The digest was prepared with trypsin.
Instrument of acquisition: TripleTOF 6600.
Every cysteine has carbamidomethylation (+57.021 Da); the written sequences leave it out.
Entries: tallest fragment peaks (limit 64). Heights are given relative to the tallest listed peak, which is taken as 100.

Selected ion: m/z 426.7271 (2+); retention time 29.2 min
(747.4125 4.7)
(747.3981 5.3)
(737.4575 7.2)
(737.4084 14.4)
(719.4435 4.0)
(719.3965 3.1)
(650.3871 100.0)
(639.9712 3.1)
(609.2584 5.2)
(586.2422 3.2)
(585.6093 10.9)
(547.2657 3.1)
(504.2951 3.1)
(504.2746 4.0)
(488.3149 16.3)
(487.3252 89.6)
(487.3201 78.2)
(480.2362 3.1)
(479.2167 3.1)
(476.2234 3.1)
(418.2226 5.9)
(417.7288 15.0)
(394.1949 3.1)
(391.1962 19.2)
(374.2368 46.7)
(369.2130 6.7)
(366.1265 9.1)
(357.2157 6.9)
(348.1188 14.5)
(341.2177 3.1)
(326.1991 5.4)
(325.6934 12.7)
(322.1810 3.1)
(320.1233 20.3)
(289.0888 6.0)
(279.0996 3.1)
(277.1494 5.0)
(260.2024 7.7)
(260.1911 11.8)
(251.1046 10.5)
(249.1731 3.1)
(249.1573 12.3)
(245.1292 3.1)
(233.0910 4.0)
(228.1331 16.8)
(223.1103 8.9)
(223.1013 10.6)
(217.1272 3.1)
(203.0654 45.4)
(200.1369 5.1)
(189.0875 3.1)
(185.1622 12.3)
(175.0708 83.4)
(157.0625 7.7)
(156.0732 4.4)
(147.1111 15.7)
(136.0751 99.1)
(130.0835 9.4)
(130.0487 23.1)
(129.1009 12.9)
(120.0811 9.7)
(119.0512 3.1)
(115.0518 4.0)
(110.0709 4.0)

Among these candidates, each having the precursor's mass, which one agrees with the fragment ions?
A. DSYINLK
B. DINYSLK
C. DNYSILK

Option A. Matches among the b and y ions: 11 for A, 4 for B and 4 for C.

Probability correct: 99%
Peaks accounted for:
y5: 650.39
immonium Y: 136.08
y4: 487.33
a2: 175.07
y3: 374.24
b2: 203.07
int. YIN: 391.20
int. IN: 228.13
y1: 147.11
parent-H2O++: 417.73
b3-H2O: 348.12
y6: 737.41
y1-H2O: 129.10
y5++: 325.69
int. YI-CO: 249.16
int. SY: 251.10
y1-NH3: 130.08
b3: 366.13
int. SY-CO: 223.11
y2: 260.20
y3-NH3: 357.22
y6++: 369.21
parent-NH3++: 418.22
y5++ 13C: 326.20
int. IN-CO: 200.14
int. YI: 277.15
int. SY-H2O: 233.09
int. YINL: 504.27
int. INL: 341.22
b4: 479.22
y6-H2O: 719.40